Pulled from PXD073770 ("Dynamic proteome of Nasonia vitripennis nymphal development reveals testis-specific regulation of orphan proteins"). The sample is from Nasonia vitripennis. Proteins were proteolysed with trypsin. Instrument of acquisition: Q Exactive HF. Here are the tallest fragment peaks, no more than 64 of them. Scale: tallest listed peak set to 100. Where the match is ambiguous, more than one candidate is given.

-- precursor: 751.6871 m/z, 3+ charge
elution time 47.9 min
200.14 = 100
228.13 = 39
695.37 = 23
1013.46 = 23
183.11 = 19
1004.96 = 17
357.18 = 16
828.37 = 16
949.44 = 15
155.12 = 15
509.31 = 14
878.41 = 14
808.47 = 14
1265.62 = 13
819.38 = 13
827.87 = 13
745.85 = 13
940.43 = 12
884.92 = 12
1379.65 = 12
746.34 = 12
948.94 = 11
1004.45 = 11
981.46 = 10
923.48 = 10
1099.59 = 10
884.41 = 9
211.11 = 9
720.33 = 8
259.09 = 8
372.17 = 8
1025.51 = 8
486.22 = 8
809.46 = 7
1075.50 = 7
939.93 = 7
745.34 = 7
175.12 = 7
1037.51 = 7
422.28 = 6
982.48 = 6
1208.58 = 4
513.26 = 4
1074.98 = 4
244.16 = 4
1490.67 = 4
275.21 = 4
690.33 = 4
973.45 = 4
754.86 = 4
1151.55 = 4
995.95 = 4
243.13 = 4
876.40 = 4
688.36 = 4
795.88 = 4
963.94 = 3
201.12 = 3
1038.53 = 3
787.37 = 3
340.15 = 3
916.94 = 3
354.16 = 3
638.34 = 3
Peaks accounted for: {"275.21": "y2", "422.28": "y3", "509.31": "y4", "695.37": "y6", "808.47": "y7", "923.48": "y8", "1037.51": "y9", "1151.55": "y10", "1208.58": "y11", "1265.62": "y12", "1379.65": "y13", "690.33": "y13 2+", "827.87": "y15 2+", "884.41": "y16 2+", "948.94": "y17 2+", "1013.46": "y18 2+", "228.13": "b2", "357.18": "b3", "486.22": "b4", "746.34": "b6", "1490.67": "y14-NH3", "745.34": "y14-H2O 2+", "745.85": "y14-NH3 2+", "795.88": "y15-CH4SO 2+", "916.94": "y17-CH4SO 2+", "939.93": "y17-H2O 2+", "940.43": "y17-NH3 2+", "981.46": "y18-CH4SO 2+", "1004.45": "y18-H2O 2+", "1004.96": "y18-NH3 2+", "211.11": "b2-NH3", "340.15": "b3-NH3", "200.14": "a2", "243.13": "int. LE", "259.09": "int. EE", "354.16": "int. LEE-H2O", "372.17": "int. LEE", "884.92": "y16 2+ 13C", "949.44": "y17 2+ 13C"}
Suggested sequence: NLEELM(ox)QNGGNNDLGESFKK
Match probability: 0.99
Modified residues: oxidation on M6
Elemental formula: C93H149N27O36S
Theoretical neutral mass: 2252.0379 Da
Mass error: +0.7 ppm
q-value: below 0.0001
From protein: Peroxin-19 (100122352, A0A7M7GCY9)
Residues: 77-96
Organism: Nasonia vitripennis
Precursor neutral mass: 2252.039 Da
Order taken from the database: N1-L2, G15-E16